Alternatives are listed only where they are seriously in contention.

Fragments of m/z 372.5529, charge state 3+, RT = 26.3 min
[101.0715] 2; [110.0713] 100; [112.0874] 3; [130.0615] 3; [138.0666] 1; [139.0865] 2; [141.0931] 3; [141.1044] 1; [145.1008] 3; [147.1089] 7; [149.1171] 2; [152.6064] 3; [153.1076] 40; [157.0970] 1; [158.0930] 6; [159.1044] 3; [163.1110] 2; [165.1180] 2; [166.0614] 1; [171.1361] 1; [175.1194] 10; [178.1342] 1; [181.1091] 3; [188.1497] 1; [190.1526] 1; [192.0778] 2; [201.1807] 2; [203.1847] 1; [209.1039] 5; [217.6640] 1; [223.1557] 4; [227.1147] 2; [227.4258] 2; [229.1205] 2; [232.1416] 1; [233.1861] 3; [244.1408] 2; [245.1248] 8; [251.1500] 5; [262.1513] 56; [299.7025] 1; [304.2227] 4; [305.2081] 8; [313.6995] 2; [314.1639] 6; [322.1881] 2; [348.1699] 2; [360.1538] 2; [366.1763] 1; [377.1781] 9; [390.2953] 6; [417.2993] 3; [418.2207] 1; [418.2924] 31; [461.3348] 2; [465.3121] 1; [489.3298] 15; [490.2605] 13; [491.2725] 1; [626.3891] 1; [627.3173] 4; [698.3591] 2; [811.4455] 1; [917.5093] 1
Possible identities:
* [iTRAQ8plex]-LAHLDSR, probability 99%
Theoretical neutral mass: 1114.6402 Da; Explained intensity: 71%; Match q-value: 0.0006; Precursor neutral mass: 1114.637 Da; Residues whose order the peaks leave open: none
Peaks accounted for:
mz,ion
110.07,immonium H
262.15,y2
418.29,b1
489.33,b2
490.26,y4
175.12,y1
377.18,y3
245.12,y2-NH3
314.16,y5^2+
158.09,y1-NH3
390.30,a1
209.10,int. AH
251.15,int. HL
627.32,y5
223.16,int. HL-CO
181.11,int. AH-CO
112.09,immonium R-NH3
461.33,a2
244.14,y2-H2O
313.70,b3^2+
322.19,int. AHL
360.15,y3-NH3
698.36,y6
366.18,int. HLD
626.39,b3

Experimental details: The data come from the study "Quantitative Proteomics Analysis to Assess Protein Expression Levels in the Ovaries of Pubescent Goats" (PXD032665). Taxon: Capra hircus. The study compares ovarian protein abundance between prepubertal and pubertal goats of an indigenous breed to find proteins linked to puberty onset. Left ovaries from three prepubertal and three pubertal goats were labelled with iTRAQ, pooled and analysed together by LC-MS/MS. Sample details: strain: Anhui white goat; material: ovary; itraq mix: prepubertal and pubertal ovaries. The digesting enzyme was trypsin. Recorded on Q Exactive HF.